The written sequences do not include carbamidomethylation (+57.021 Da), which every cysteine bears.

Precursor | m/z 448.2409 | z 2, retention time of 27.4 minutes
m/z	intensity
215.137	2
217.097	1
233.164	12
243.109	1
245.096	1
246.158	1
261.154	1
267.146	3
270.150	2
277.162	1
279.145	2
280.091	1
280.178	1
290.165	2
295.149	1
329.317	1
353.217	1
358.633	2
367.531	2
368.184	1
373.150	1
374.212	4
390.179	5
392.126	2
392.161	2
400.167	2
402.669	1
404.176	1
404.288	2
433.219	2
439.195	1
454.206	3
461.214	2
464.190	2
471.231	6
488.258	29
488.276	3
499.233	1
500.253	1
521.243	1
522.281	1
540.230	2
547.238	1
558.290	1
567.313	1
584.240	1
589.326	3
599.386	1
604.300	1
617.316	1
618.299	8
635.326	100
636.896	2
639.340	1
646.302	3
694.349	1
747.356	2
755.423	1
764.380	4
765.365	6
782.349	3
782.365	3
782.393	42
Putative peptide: IFFNQAR, 99%
PTMs: none; Formula: C42H62N12O10; Matched intensity: 72%; Protein match: Methylcrotonyl-CoA carboxylase carboxyl transferase subunit (CCNA_02252, A0A0H3CBL1); Position in protein: 166-172; Measured neutral mass: 894.467 Da
Fragment assignments: 233.164 [a2] | 243.109 [int(NQ)] | 246.158 [y2] | 374.212 [y3] | 390.179 [int(FNQ)] | 461.214 [int(FNQA)] | 471.231 [y4-NH3] | 488.258 [y4] | 522.281 [b4] | 618.299 [y5-NH3] | 635.326 [y5] | 765.365 [y6-NH3] | 782.393 [y6]

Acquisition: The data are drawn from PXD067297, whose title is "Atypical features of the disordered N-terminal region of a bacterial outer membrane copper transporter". Sample origin: Caulobacter vibrioides NA1000. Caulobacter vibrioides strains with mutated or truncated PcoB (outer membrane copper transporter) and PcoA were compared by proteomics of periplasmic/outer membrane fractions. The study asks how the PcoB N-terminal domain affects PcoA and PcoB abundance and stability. Sample conditions: strain: NA1000; medium: PYE. Protease used: trypsin. The instrument used was timsTOF Pro.